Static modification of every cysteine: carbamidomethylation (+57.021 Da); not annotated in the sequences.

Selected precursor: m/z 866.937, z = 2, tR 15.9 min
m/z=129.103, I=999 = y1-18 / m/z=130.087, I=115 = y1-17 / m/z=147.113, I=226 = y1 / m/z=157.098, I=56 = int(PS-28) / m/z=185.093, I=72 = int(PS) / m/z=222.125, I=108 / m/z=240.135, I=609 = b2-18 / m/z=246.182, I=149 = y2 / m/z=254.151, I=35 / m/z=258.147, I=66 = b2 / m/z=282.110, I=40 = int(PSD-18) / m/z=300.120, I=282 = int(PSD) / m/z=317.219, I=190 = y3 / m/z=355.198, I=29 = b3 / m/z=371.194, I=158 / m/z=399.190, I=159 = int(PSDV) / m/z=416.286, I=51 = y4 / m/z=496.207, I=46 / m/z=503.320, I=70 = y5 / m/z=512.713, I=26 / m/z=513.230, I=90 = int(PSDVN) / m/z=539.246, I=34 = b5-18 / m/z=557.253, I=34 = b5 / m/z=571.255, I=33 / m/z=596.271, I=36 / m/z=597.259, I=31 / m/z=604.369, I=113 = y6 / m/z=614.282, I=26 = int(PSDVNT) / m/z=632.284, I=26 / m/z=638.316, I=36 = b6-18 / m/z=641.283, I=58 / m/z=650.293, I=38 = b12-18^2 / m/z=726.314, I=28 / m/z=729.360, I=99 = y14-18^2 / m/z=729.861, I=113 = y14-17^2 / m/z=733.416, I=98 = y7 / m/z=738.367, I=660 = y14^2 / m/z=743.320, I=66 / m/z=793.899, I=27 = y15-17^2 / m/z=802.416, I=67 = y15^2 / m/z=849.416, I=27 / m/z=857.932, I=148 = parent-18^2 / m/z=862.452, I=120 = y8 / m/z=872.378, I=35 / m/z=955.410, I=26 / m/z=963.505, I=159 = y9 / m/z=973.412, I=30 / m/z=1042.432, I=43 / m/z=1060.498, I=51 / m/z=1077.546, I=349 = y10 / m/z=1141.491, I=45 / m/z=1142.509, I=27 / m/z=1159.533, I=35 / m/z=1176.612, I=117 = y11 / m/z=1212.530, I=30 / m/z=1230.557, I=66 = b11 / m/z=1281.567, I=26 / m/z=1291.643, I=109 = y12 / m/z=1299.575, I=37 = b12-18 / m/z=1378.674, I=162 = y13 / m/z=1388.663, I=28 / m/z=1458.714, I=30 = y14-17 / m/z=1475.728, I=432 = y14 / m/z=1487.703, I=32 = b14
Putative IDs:
- EKPSDVNTEETSVAVK (99%)
Modifications: none
Formula: C72H121N19O30
Calculated mass: 1731.8527 Da
Protein match: Triacylglycerol hydrolase DDHD2 (DDHD2, O94830)
Peptide ends: one end was not made by the enzyme
Order taken from the database: none

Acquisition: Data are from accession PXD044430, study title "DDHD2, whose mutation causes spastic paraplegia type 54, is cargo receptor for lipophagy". The sample material stems from Homo sapiens. 293T cells transfected with FLAG-DDHD2, treated 24 h with oleic acid, lysed in NP-40; anti-FLAG immunoprecipitation, FLAG peptide elution; LC-MS/MS on Orbitrap Fusion Lumos. Recorded for this sample: strain: 293T; material: cell lysate; genotype: FLAG-DDHD2 overexpression; treatment: oleic acid; extract: anti-FLAG immunoprecipitation. Enzymatic digestion was performed using trypsin. The peptide ions were fragmented by HCD; the mass spectrometer was Orbitrap Fusion Lumos.